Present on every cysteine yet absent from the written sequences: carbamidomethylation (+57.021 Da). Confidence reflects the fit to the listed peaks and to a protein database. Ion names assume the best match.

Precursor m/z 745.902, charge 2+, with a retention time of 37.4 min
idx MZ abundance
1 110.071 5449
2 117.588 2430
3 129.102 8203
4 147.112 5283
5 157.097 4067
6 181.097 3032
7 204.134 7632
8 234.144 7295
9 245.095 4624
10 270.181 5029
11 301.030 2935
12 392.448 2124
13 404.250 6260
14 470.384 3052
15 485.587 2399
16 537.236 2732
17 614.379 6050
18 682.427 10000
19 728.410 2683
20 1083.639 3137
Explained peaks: {"y1": 147.112, "y2": 234.144, "y4": 404.250, "y6": 614.379, "y10": 1083.639, "b2": 245.095, "y1-H2O": 129.102, "b2-CH4SO": 181.097}
Shortlist:
#1 M(+15.99)PYINKNPIGLSK 99%
Modified residues: oxidation on M1
Monoisotopic mass: 1489.7963 Da
Cleavages seen: 6 of 12
Source protein: Putative Cytochrome c (NITMOv2_0738, A0A0K2G8I9)
Protein positions: 145-157
Species: Nitrospira moscoviensis
Neutral mass: 1489.789 Da
Stretches of unproven order: M1-P2, I4-N7, P8-I9, G10-L11

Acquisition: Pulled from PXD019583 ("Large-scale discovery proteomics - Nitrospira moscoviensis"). Taxon: Nitrospira moscoviensis. Conditions of this sample: run type: fraction series; strain: M-1; genome: NZ_CP011801.1; material: cells; medium: NOB mineral salts medium with nitrite; setting: membrane bioreactor, steady state; extract: soluble protein fraction, high pH reversed-phase fractionated; fraction: high pH fraction 6. For digestion, trypsin was used. The instrument was Q Exactive.